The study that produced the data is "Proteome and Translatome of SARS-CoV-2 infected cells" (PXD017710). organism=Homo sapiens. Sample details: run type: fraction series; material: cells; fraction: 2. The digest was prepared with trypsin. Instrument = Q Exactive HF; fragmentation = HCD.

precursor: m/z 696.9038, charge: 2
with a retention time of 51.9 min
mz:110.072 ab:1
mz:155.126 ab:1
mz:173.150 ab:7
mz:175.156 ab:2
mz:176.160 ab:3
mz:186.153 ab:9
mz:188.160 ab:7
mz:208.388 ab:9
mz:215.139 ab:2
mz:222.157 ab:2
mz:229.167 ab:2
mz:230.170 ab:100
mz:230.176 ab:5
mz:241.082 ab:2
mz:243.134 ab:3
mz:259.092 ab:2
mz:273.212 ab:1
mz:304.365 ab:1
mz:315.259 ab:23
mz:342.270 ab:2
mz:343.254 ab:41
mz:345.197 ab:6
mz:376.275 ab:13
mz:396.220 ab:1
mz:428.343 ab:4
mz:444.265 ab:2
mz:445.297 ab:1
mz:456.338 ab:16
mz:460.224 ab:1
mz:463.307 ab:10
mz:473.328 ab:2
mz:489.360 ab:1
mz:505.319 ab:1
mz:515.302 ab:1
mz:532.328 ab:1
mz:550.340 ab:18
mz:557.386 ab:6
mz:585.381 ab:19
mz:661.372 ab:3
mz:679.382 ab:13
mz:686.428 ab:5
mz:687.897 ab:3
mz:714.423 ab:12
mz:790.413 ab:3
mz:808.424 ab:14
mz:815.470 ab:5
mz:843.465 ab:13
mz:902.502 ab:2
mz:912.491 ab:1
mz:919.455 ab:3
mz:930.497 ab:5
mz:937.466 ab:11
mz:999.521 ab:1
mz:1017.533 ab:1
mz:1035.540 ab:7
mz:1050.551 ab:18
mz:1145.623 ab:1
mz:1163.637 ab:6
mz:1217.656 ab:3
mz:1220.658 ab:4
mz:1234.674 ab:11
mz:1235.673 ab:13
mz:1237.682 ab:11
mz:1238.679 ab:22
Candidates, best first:
#1 (tmt)-LLEEESSK(tmt) (0.99)
Mods: a TMT 6/10/11-plex tag on the N-terminus and a TMT 6/10/11-plex tag on K8
Elemental formula: C55[13C]8H107N11[15N]2O21
Matched intensity: 72%
Measured neutral mass: 1391.793 Da
Fragment annotation: 215.139 = LE-CO internal; 230.170 = cleaved tag; 241.082 = EE-H2O internal; 243.134 = LE internal; 259.092 = EE internal; 315.259 = a1; 343.254 = b1; 376.275 = y1; 428.343 = a2; 445.297 = y2-H2O; 456.338 = b2; 463.307 = y2; 532.328 = y3-H2O; 550.340 = y3; 557.386 = a3; 585.381 = b3; 661.372 = y4-H2O; 679.382 = y4; 686.428 = a4; 687.897 = precursor-H2O^2+; 714.423 = b4; 790.413 = y5-H2O; 808.424 = y5; 815.470 = a5; 843.465 = b5; 902.502 = a6; 912.491 = b6-H2O; 919.455 = y6-H2O; 930.497 = b6; 937.466 = y6; 999.521 = b7-H2O; 1017.533 = b7; 1050.551 = y7